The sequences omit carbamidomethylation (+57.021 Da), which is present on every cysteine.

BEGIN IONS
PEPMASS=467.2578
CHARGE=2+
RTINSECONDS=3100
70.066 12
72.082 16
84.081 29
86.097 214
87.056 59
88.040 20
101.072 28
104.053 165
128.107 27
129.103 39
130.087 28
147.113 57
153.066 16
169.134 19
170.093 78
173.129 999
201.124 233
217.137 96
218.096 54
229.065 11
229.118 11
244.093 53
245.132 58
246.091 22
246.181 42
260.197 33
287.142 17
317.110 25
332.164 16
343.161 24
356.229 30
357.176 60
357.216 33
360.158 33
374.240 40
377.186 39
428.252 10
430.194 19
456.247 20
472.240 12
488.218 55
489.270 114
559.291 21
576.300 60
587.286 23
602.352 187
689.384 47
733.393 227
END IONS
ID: SLMLDQVK, secure
PTMs: none
From protein: Uncharacterized protein (PBR_2004, D8DWH1)
Residues: 224-231
Order not fixed by the main ion series: S1-L2
Peak annotations:
  72.082 V immonium
  84.081 K-NH3 immonium
  86.097 L/I immonium
  88.040 D immonium
  101.072 Q immonium
  104.053 M immonium
  129.103 y1-H2O+
  130.087 y1-NH3+
  147.113 y1+
  173.129 a2+
  201.124 b2+
  217.137 int. LM-CO
  229.118 int. LD
  244.093 int. DQ
  245.132 int. LM
  246.181 y2+
  332.164 b3+
  343.161 int. DQV
  356.229 y3-H2O+
  357.176 int. LDQ
  357.216 y3-NH3+
  360.158 int. MLD
  374.240 y3+
  456.247 int. LDQV
  472.240 y4-NH3+
  488.218 int. MLDQ
  489.270 y4+
  602.352 y5+
  733.393 y6+

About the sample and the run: organism=Segatella baroniae B14. Experimental condition: strain: B14; material: cells; medium: M2-B. Protein cleavage by trypsin. Fragmentation: HCD; instrument: Q Exactive HF.